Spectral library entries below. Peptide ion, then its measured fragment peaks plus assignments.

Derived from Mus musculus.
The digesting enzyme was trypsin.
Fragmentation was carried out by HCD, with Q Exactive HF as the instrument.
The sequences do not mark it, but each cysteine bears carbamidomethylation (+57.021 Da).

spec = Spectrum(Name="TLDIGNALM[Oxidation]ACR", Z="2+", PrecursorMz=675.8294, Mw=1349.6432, mz=[101.072, 110.072, 120.081, 129.103, 136.076, 143.118, 147.113, 171.113, 175.119, 187.144, 199.181, 200.103, 201.124, 215.139, 227.176, 229.119, 257.140, 285.135, 311.135, 329.146, 330.166, 356.219, 399.210, 536.270, 553.222, 666.305, 680.360, 732.389, 844.409, 847.419, 908.408, 957.496, 960.502, 1064.538, 1072.521, 1136.521, 1187.629, 1211.608, 1212.608, 1288.676], intensity=[20, 63, 17, 19, 14, 19, 13, 13, 38, 100, 79, 17, 32, 45, 49, 13, 30, 34, 13, 14, 76, 13, 15, 15, 13, 15, 16, 84, 41, 23, 50, 13, 24, 28, 27, 26, 12, 12, 12, 12], label=["", "", "", "", "", "", "", "", "y1", "a2", "", "", "", "b2", "", "", "", "", "", "", "b3", "", "", "", "y4", "y5", "", "", "y8-CH4SO", "", "y8", "y9-CH4SO", "", "", "y10-CH4SO", "y10", "", "", "", ""])
ID confidence: confident

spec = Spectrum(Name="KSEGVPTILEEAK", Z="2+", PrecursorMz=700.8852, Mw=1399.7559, mz=[101.108, 102.055, 110.072, 120.081, 129.102, 130.086, 136.076, 147.113, 175.119, 183.149, 185.129, 216.134, 218.150, 259.075, 329.182, 345.177, 347.193, 373.172, 385.208, 429.179, 473.272, 476.235, 483.256, 501.267, 554.320, 589.320, 683.360, 691.883, 692.378, 812.451, 851.371, 900.504, 902.423, 915.368, 1054.578, 1056.594, 1183.629, 1185.637, 1254.658, 1272.669], intensity=[8, 6, 7, 12, 81, 12, 9, 26, 13, 11, 7, 11, 24, 6, 6, 13, 9, 10, 6, 7, 16, 10, 10, 42, 6, 12, 9, 8, 11, 9, 8, 100, 11, 8, 6, 13, 9, 12, 6, 24], label=["a1", "Imm-E", "", "", "y1-H2O", "y1-NH3", "", "y1", "", "", "", "b2", "y2", "", "y3-H2O", "b3", "y3", "internal-SEGV", "", "", "a5", "y4", "b5-H2O", "b5", "internal-PTILE", "y5", "internal-PTILEE", "precursor-H2O++", "precursor-NH3++", "b8", "", "y8", "", "", "b10", "y10", "b11", "y11", "b12", "y12"])
ID confidence: confident

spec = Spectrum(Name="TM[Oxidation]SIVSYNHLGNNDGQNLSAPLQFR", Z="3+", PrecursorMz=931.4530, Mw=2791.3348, mz=[110.072, 150.055, 151.063, 157.097, 168.066, 175.119, 185.092, 214.053, 249.090, 272.124, 318.112, 322.187, 336.122, 403.201, 421.211, 431.196, 449.206, 450.246, 530.264, 660.383, 731.420, 736.347, 818.452, 835.429, 906.452, 910.460, 933.114, 1012.518, 1045.579, 1114.523, 1119.564, 1123.041, 1164.065, 1172.577, 1230.661, 1232.655, 1264.122, 1272.634, 1345.691, 1630.794], intensity=[10, 21, 17, 15, 8, 20, 13, 50, 67, 8, 34, 11, 36, 16, 16, 35, 19, 9, 8, 82, 38, 9, 100, 11, 19, 7, 50, 9, 31, 11, 10, 17, 11, 17, 16, 10, 10, 16, 9, 10], label=["Imm-H", "", "", "", "", "y1", "b2-CH4SO", "", "b2", "b3-CH4SO", "b3-H2O", "y2", "b3", "", "a4", "b4-H2O", "b4", "y3", "b5-H2O", "y5", "y6", "", "y7", "", "", "", "", "", "y9", "y20-NH3++", "", "y20++", "y21-NH3++", "y21++", "y11", "", "y23-NH3++", "y23++", "y12", "y15"])
ID confidence: confident

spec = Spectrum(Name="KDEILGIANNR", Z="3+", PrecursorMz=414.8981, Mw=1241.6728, mz=[110.072, 120.081, 129.102, 130.086, 136.076, 143.118, 147.113, 155.082, 159.113, 173.129, 175.119, 187.108, 199.181, 200.140, 201.124, 209.092, 240.134, 244.129, 251.103, 288.203, 386.179, 403.205, 419.227, 460.288, 468.246, 474.242, 474.298, 486.256, 543.277, 572.332, 573.373, 587.323, 601.383, 602.362, 644.347, 644.409, 656.362, 700.389, 731.442, 747.404], intensity=[22, 40, 29, 8, 23, 22, 14, 7, 17, 9, 33, 12, 28, 8, 7, 8, 9, 13, 19, 8, 10, 31, 8, 21, 8, 100, 9, 25, 9, 9, 15, 7, 11, 32, 37, 31, 28, 10, 32, 7], label=["", "", "", "", "", "", "", "", "", "", "y1", "", "", "", "", "", "", "b2", "", "", "y3-NH3", "y3", "", "", "b4-H2O", "y4", "", "b4", "", "", "", "y5", "", "", "y6", "", "b6", "", "", ""])
ID confidence: confident